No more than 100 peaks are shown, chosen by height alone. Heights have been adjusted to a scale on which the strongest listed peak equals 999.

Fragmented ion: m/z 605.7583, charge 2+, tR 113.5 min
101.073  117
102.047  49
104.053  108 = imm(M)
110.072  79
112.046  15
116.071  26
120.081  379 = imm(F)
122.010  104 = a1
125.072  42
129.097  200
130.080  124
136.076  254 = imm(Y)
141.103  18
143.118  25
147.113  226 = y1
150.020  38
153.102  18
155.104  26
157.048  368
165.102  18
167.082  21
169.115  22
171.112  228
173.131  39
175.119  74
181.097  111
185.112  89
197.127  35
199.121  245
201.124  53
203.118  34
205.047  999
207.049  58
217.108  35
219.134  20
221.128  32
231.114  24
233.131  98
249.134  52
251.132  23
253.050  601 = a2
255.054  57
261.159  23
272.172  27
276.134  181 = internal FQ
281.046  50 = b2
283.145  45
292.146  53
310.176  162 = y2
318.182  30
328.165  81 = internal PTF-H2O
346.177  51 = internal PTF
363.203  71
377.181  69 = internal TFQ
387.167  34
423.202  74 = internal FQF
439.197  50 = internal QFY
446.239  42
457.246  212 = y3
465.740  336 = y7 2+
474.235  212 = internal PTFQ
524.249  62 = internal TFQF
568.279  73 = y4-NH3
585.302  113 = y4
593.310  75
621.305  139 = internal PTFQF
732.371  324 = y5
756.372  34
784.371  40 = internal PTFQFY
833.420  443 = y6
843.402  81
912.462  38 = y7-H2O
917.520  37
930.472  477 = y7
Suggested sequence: C[Methylthio]MPTFQFYK (very strong)
Theoretical neutral mass: 1209.5021 Da
Error: -0.0 ppm
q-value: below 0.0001
Protein: Thioredoxin (TXN, P08629)
Organism: Gallus gallus

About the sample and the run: The sample was taken from Gallus gallus. Sample conditions: strain: specific-pathogen-free White Leghorn; material: spleen; time: 4 days post-infection. The sample was digested using trypsin. Instrument = Q Exactive.